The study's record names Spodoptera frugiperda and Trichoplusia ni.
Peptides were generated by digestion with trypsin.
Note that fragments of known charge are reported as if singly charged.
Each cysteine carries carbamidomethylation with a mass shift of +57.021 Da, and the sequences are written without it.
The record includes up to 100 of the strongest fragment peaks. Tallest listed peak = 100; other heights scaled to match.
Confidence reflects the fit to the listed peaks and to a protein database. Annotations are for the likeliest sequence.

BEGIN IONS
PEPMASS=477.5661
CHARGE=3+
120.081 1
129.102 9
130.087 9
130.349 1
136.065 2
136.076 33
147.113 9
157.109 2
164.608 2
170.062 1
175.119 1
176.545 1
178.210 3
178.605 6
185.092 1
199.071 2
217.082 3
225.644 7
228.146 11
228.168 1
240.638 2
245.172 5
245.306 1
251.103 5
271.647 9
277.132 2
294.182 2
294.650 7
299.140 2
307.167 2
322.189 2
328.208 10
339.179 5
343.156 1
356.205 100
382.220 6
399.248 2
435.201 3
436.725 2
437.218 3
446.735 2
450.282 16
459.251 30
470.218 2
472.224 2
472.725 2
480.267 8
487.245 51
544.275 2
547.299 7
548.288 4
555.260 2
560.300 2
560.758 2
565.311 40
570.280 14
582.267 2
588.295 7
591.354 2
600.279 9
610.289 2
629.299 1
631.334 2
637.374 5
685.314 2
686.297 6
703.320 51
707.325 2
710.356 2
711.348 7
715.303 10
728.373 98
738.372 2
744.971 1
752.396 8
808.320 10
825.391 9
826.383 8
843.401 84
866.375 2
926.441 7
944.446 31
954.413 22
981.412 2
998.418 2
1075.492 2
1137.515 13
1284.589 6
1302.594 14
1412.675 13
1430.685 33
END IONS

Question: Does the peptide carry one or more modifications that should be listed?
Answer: Negative.

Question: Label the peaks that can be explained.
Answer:
  147.113 y1
  294.182 y2
  450.282 y3
  225.644 y3++
  565.311 y4
  728.373 y5
  843.401 y6
  944.446 y7
  472.725 y7++
  1075.492 y8
  228.146 b2
  356.205 b3
  178.605 b3++
  487.245 b4
  588.295 b5
  294.650 b5++
  703.320 b6
  866.375 b7
  981.412 b8
  1137.515 b9
  1284.589 b10
  129.102 y1-H2O
  130.087 y1-NH3
  547.299 y4-H2O
  548.288 y4-NH3
  710.356 y5-H2O
  711.348 y5-NH3
  825.391 y6-H2O
  826.383 y6-NH3
  926.441 y7-H2O
  339.179 b3-NH3
  470.218 b4-NH3
  570.280 b5-H2O
  685.314 b6-H2O
  686.297 b6-NH3
  343.156 b6-H2O++
  328.208 a3
  459.251 a4
  560.300 a5
  1430.685 prec
  199.071 int. TD-H2O
  217.082 int. TD
  435.201 int. YDR
  582.267 int. YDRF
  120.081 Imm-F
  136.076 Imm-Y

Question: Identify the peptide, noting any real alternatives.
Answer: RAQMTDYDRFK (confidence 0.99)

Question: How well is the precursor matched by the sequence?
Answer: The calculated m/z comes out at 477.5664, for an error of -0.5 ppm.

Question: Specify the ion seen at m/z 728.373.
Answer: Peak m/z 728.373 -> y5: the last 5 residues (YDRFK), charge 1+.